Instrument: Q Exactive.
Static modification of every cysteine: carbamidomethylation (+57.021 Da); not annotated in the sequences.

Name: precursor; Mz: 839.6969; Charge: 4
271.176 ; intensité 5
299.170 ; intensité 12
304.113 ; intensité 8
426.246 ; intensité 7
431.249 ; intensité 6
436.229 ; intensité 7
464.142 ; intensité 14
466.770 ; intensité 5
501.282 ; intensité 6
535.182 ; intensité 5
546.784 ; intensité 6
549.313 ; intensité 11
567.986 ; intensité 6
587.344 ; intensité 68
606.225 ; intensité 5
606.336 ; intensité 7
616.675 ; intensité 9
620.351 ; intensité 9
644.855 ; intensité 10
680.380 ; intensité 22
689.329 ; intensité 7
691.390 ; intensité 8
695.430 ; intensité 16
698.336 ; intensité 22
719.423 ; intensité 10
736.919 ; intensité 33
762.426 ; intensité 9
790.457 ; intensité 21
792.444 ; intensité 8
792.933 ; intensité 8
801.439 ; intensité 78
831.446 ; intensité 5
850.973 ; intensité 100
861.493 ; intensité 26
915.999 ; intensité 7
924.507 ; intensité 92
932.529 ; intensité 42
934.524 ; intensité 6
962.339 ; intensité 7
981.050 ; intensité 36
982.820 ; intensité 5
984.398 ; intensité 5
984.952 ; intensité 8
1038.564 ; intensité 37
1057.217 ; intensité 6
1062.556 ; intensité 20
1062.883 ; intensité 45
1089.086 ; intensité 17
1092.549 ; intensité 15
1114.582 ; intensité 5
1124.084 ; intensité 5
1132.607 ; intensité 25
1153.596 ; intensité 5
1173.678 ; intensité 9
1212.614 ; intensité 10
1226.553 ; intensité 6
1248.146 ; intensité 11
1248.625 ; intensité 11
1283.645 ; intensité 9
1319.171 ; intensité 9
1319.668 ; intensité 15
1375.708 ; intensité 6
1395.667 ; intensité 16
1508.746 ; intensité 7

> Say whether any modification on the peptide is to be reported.
No reportable modification.

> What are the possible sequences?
{"AVGALGHLAAACSTDLFVELADHLLDRLPGPR": "confident"}

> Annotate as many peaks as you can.
271.18 -> a4 | 299.17 -> b4 | 304.11 -> int. STD | 426.25 -> y4 | 431.25 -> b10^2+ | 464.14 -> int. CSTD | 466.77 -> b11^2+ | 546.78 -> b12^2+ | 587.34 -> y10^2+ | 606.34 -> b7 | 616.68 -> y16^3+ | 644.86 -> y11^2+ | 680.38 -> y12^2+ | 689.33 -> b15-H2O^2+ | 695.43 -> y6 | 698.34 -> b15^2+ | 719.42 -> b8 | 736.92 -> y13^2+ | 790.46 -> b9 | 792.44 -> y7-H2O | 792.93 -> y14-NH3^2+ | 801.44 -> y14^2+ | 850.97 -> y15^2+ | 861.49 -> b10 | 916.00 -> y16-NH3^2+ | 924.51 -> y16^2+ | 932.53 -> b11 | 981.05 -> y17^2+ | 1038.56 -> y18^2+ | 1062.56 -> y30^3+ | 1062.88 -> y30^3+ 13C | 1089.09 -> y19^2+ | 1092.55 -> b12 | 1124.08 -> y20-NH3^2+ | 1132.61 -> y20^2+ | 1173.68 -> y10 | 1212.61 -> y21^2+ | 1248.15 -> y22^2+ | 1283.65 -> y23^2+ | 1319.17 -> y24^2+ | 1319.67 -> y24^2+ 13C | 1375.71 -> y25^2+ | 1395.67 -> b15 | 1508.75 -> b16

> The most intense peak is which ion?
The peak at m/z 850.973 comes from y15^2+, that is, the last 15 residues (VELADHLLDRLPGPR), charge 2+.

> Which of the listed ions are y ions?
y4, y6, y10, y11, y12, y13, y14, y15, y16, y17, y18, y19, y20, y21, y22, y23, y24, y25 and y30.

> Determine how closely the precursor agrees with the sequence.
The error is +2.3 ppm, given a calculated m/z of 839.6949.